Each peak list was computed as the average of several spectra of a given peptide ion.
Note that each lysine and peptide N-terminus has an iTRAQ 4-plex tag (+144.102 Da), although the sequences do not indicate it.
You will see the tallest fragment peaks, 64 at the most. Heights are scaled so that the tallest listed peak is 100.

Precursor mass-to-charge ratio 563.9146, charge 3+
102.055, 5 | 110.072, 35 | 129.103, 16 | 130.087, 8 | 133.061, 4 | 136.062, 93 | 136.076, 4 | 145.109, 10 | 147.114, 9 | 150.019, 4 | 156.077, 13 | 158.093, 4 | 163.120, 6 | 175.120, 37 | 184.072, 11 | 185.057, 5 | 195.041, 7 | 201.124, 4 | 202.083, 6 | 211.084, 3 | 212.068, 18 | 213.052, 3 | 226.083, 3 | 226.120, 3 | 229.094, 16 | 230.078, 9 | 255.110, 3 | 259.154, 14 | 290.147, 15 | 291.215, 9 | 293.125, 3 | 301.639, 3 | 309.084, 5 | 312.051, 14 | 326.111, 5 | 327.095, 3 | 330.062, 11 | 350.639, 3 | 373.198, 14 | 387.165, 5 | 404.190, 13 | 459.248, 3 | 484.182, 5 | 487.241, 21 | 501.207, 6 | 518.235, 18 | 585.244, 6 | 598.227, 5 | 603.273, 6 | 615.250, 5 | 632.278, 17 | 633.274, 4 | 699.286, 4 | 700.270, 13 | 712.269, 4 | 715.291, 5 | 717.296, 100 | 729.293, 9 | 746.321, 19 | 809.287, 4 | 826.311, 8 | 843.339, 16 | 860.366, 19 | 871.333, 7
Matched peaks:
175.120,y1
290.147,y2
404.190,y3
518.235,y4
632.278,y5
746.321,y6
860.366,y7
259.154,b1
373.198,b2
487.241,b3
717.296,b5
158.093,y1-NH3
387.165,y3-NH3
501.207,y4-NH3
615.250,y5-NH3
729.293,y6-NH3
843.339,y7-NH3
585.244,b4-NH3
699.286,b5-H2O
700.270,b5-NH3
459.248,a3
202.083,int ND-CO
229.094,int NN
230.078,int ND
145.109,cleaved tag
633.274,y5 iso1
Proposed sequence: NNNDDINNNNNDR
How sure: confident, 99%
Formula: C60[13C]3H100N25[15N]O29
Theoretical neutral mass: 1688.7221 Da
Matched intensity: 53%
Cleavages seen: 11 of 12
Residues the ladder does not order: none

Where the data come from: Material from Plasmodium falciparum was analysed. Fragmented by HCD.